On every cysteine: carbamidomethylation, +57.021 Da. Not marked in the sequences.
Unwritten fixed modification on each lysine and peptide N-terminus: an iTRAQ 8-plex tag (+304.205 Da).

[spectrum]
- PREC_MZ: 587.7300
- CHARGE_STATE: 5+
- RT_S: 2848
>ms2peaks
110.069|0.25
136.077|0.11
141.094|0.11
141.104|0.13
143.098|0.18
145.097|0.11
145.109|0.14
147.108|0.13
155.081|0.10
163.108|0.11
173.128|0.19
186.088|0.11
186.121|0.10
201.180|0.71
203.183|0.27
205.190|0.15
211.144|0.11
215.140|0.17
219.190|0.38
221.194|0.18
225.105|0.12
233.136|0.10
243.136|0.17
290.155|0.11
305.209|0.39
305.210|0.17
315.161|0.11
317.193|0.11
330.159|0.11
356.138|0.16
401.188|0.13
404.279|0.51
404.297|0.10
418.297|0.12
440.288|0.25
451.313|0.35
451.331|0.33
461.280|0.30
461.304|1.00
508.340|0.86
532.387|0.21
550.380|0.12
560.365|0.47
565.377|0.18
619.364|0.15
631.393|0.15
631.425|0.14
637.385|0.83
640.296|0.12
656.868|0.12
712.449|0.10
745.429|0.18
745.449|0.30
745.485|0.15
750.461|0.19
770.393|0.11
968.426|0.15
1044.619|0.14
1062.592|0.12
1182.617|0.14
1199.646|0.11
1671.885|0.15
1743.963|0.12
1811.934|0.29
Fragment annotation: y1 +K = 451.31, y2 +G = 508.34, y3 +E = 637.39, y4 +L = 750.46, b1 +V = 404.28, b2 +G = 461.30, b3 +V = 560.37, b5 +AN = 745.45, b8 +VMS = 1062.59, b9 +H = 1199.65, b10 2+ +I = 656.87, b15 = 1671.89, y3-H2O = 619.36, b9-NH3 = 1182.62, b17-H2O = 1811.93, internal AN = 186.09, internal MSH = 356.14, imm. H = 110.07, intact tag = 305.21
Likeliest peptide: VGVANVMSHISTGGGASLELLEGK (99%)
Elemental formula: C113[13C]14H216N34[15N]2O40S; Theoretical neutral mass: 2933.6106 Da; Precursor mass error: +1.0 ppm; Backbone bonds with an ion: 12 of 23; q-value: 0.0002; Observed mass: 2933.614 Da

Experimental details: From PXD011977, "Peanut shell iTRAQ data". Taxonomy: Arachis hypogaea. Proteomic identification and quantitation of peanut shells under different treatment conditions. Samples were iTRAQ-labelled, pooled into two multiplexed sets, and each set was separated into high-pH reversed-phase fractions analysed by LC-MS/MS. Conditions of this sample: run type: fraction series; material: shell; extract: high-pH reversed-phase peptide fraction; itraq channels: mixed treatment conditions. Digest: trypsin. Source instrument: TripleTOF 5600.